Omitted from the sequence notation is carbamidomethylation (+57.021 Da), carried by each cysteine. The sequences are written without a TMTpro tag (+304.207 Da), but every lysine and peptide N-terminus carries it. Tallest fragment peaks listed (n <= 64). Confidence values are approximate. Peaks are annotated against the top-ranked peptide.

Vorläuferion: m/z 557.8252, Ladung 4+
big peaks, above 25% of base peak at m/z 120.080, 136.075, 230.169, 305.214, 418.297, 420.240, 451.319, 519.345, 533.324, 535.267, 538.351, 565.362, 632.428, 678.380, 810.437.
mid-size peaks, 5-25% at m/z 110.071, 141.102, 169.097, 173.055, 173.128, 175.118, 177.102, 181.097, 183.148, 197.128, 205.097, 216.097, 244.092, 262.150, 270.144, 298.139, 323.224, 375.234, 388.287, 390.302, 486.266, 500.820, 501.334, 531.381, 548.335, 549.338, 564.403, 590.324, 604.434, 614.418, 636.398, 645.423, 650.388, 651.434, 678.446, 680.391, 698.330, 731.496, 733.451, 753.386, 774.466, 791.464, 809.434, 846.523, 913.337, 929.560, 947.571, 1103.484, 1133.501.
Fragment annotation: 451.319 y1; 565.362 y2; 678.446 y3; 418.297 b1; 519.345 b2; 632.428 b3; 731.496 b4; 846.523 b5; 947.571 b6; 548.335 y2-NH3; 501.334 b2-H2O; 614.418 b3-H2O; 929.560 b6-H2O; 390.302 a1; 604.434 a3; 173.055 int. GD; 177.102 int. GF-CO; 205.097 int. GF; 216.097 int. DQ-CO; 244.092 int. DQ; 120.080 imm. F; 305.214 cleaved tag
Peptide: LTIVDTVGFGDQINK, confident
Elemental formula: C88[13C]14H168N20[15N]4O30 | Precursor error: +0.3 ppm | Explained intensity: 48% | Bonds covered: 9 of 14 | Protein's organism: Mus musculus | Neutral mass: 2227.272 Da

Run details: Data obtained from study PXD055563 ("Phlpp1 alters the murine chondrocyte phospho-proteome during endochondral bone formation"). Sample: Mus musculus. Recorded for this sample: material: chondrocytes; extract: total protein (unenriched); fraction: 12. The peptides come from proteins digested with trypsin. MS used: Orbitrap Fusion Lumos.